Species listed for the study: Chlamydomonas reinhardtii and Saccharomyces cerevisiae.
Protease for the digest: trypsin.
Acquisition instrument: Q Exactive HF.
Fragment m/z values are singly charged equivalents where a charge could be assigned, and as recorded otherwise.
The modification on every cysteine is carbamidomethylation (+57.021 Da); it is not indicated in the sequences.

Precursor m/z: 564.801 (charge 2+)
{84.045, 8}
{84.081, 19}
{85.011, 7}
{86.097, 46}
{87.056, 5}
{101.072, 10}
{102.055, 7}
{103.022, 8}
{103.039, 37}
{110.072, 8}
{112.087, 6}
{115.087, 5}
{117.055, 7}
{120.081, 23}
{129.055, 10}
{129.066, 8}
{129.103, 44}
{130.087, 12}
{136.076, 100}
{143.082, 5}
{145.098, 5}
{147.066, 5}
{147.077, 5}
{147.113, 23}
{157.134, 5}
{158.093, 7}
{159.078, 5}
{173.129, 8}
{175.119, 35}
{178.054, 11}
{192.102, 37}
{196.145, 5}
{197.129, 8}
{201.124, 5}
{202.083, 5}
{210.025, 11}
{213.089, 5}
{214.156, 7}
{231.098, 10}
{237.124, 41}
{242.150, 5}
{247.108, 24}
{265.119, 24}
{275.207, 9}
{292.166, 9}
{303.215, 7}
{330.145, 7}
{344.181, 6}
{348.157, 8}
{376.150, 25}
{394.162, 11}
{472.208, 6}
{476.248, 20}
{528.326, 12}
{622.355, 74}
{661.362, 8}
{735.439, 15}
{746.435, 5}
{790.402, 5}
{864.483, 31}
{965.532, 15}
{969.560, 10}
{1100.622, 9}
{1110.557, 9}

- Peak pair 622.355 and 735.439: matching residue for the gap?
  The residue matching the gap of 113.084 is leucine or isoleucine (L/I), residue mass 113.084.

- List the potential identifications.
  YTELPSYKK (confidence 99%)

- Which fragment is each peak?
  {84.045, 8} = Imm-E-H2O
{84.081, 19} = Imm-K-NH3
{85.011, 7} = ?
{86.097, 46} = Imm-L/I
{87.056, 5} = ?
{101.072, 10} = ?
{102.055, 7} = Imm-E
{103.022, 8} = ?
{103.039, 37} = ?
{110.072, 8} = ?
{112.087, 6} = ?
{115.087, 5} = ?
{117.055, 7} = ?
{120.081, 23} = ?
{129.055, 10} = ?
{129.066, 8} = ?
{129.103, 44} = y1-H2O
{130.087, 12} = y1-NH3
{136.076, 100} = Imm-Y
{143.082, 5} = ?
{145.098, 5} = ?
{147.066, 5} = ?
{147.077, 5} = ?
{147.113, 23} = y1
{157.134, 5} = ?
{158.093, 7} = ?
{159.078, 5} = ?
{173.129, 8} = ?
{175.119, 35} = ?
{178.054, 11} = ?
{192.102, 37} = ?
{196.145, 5} = ?
{197.129, 8} = ?
{201.124, 5} = ?
{202.083, 5} = ?
{210.025, 11} = ?
{213.089, 5} = TE-H2O internal
{214.156, 7} = ?
{231.098, 10} = TE internal
{237.124, 41} = a2
{242.150, 5} = ?
{247.108, 24} = b2-H2O
{265.119, 24} = b2
{275.207, 9} = y2
{292.166, 9} = YK internal
{303.215, 7} = ?
{330.145, 7} = PSY-H2O internal
{344.181, 6} = TEL internal
{348.157, 8} = PSY internal
{376.150, 25} = b3-H2O
{394.162, 11} = b3
{472.208, 6} = ?
{476.248, 20} = PSYK internal
{528.326, 12} = ?
{622.355, 74} = y5
{661.362, 8} = ?
{735.439, 15} = y6
{746.435, 5} = ?
{790.402, 5} = ?
{864.483, 31} = y7
{965.532, 15} = y8
{969.560, 10} = ?
{1100.622, 9} = ?
{1110.557, 9} = ?

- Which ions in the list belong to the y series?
  y1, y2, y5, y6, y7 and y8.

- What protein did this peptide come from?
  PMA1 stabilization in the Golgi protein 1 (PSG1, P36081, Saccharomyces cerevisiae), residues 379 to 387.